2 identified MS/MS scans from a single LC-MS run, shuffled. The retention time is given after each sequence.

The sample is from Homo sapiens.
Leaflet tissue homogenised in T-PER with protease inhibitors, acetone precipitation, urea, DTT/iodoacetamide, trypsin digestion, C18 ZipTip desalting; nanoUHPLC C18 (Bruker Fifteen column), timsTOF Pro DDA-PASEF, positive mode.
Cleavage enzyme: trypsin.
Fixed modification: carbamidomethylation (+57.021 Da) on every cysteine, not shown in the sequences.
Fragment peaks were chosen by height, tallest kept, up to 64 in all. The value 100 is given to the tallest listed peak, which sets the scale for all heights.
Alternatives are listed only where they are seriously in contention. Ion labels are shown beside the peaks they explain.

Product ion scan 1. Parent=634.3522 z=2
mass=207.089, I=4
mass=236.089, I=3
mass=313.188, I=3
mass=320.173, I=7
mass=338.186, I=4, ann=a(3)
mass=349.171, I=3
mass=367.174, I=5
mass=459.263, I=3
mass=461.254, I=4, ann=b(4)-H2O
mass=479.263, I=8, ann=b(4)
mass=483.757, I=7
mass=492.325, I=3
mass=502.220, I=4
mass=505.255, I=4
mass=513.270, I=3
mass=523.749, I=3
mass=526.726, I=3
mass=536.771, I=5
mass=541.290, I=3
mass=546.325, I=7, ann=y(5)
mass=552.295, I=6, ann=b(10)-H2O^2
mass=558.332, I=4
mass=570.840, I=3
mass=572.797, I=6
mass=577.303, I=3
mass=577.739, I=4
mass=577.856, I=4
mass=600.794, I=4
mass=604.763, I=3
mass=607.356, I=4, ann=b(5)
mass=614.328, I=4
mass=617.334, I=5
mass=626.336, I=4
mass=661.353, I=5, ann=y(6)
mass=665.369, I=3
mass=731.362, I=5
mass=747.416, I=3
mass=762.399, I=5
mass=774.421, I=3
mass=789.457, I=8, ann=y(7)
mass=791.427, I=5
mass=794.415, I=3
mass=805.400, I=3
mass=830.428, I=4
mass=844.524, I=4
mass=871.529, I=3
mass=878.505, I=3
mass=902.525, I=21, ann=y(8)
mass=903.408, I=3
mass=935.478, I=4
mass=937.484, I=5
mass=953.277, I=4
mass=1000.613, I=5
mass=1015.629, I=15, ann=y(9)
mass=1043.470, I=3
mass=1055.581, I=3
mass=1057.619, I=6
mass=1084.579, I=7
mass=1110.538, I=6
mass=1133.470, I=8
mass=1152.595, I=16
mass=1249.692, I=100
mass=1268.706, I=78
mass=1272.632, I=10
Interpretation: N(+0.98)HIIKDQLASK, probability 98%
tR = 10.8 min

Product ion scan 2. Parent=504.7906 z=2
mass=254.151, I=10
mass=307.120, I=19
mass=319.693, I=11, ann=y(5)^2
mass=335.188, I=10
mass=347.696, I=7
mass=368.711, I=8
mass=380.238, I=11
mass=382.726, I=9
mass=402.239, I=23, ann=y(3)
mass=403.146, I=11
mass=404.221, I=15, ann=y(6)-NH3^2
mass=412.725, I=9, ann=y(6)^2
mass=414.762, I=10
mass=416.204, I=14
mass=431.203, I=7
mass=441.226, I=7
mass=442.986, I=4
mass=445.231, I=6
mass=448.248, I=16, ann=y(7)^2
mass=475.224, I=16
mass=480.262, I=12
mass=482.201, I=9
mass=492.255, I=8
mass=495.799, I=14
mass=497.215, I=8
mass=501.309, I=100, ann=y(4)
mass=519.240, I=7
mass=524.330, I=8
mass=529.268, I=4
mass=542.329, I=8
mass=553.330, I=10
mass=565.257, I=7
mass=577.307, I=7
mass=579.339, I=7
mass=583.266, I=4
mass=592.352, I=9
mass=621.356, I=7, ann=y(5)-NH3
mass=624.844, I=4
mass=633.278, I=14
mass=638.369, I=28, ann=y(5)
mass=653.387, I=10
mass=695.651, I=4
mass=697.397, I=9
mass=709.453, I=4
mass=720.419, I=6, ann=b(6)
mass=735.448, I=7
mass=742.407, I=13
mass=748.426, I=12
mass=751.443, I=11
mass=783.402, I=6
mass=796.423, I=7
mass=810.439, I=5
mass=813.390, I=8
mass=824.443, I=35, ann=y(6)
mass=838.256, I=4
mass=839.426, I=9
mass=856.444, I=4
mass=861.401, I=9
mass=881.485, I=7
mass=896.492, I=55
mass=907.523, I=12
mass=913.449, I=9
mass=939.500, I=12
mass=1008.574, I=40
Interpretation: IAWHVIRN, probability 99%
tR = 17.1 min